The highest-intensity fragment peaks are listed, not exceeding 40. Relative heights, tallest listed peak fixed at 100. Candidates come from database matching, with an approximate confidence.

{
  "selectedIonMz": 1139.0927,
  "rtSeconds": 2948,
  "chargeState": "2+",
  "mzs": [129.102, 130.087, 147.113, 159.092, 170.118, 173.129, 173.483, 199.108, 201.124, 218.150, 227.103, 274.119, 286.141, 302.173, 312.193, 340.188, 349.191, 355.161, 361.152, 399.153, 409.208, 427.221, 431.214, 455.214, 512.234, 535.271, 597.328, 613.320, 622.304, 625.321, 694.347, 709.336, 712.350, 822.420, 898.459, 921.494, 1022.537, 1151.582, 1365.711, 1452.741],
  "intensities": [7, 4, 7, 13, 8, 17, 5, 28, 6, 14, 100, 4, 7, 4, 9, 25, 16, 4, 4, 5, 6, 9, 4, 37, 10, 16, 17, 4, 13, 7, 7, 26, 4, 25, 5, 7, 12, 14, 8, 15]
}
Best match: SLPEIDGLSK[+86.0368]ETVLSSWMAK, high
Mods: hydroxyisobutyrylation on K10
Chemical formula: C101H165N23O34S
Source protein: Calcium-dependent secretion activator 1 (Cadps, Q80TJ1)
Neutral mass: 2276.171 Da
Annotated peaks: 129.102 (y1-H2O) | 130.087 (y1-NH3) | 147.113 (y1) | 159.092 (imm W) | 173.129 (a2) | 199.108 (int PE-CO) | 201.124 (b2) | 218.150 (y2) | 227.103 (int PE) | 274.119 (int SW) | 286.141 (int IDG) | 302.173 (int SK[+86.0368]) | 340.188 (int LPE) | 349.191 (y3) | 361.152 (int SSW) | 409.208 (b4-H2O) | 427.221 (b4) | 431.214 (int SK[+86.0368]E) | 455.214 (int PEID) | 512.234 (int PEIDG) | 535.271 (y4) | 622.304 (y5) | 625.321 (int PEIDGL) | 694.347 (b7-H2O) | 709.336 (y6) | 712.350 (b7) | 822.420 (y7) | 921.494 (y8) | 1022.537 (y9) | 1151.582 (y10) | 1365.711 (y11) | 1452.741 (y12)

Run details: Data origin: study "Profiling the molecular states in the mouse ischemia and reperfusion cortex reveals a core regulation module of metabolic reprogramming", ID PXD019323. The sample derives from Mus musculus. The protease here was trypsin. The spectra come from Q Exactive Plus, and fragmentation was by HCD.